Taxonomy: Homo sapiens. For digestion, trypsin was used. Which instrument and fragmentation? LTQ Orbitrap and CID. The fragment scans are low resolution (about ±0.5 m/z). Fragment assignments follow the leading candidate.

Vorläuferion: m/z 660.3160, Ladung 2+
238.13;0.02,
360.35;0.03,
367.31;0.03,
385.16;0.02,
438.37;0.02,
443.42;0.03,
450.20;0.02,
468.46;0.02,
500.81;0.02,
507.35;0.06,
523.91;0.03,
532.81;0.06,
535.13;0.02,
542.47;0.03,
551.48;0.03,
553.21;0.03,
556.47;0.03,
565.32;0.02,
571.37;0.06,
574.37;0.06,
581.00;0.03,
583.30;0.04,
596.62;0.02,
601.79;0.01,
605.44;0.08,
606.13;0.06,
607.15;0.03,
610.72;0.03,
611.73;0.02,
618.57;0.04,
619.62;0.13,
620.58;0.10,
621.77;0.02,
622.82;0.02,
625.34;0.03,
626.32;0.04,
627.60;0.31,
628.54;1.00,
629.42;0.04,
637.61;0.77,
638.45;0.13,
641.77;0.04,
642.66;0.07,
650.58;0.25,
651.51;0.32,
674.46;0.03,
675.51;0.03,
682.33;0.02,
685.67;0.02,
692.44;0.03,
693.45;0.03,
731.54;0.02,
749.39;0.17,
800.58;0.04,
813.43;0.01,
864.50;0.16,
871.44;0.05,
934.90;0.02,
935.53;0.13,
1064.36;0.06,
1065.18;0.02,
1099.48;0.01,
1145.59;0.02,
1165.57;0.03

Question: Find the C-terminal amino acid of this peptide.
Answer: That is arginine (R).

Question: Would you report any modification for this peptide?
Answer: Yes: oxidation on M9 and carbamidomethylation on K10.

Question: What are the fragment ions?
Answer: 238.13 -> b3-18; 360.35 -> y2; 367.31 -> b4-18; 507.35 -> y3; 532.81 -> y8^2; 553.21 -> b6-18; 571.37 -> b6; 583.30 -> y9^2; 651.51 -> p-18^2; 682.33 -> b7-18; 749.39 -> y5; 813.43 -> b8; 864.50 -> y6; 935.53 -> y7; 1145.59 -> b10; 1165.57 -> y9

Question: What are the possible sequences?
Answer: {"GPTEADELM[Oxidation]K[Carbamidomethyl]R": 0.90}

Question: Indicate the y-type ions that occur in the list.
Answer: y2, y3, y5, y6, y7, y8 and y9.

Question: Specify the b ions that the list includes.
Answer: b6, b8 and b10.

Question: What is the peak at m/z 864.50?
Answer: mz=864.50; ion=y6; description=the last 6 residues (DELMKR), charge 1+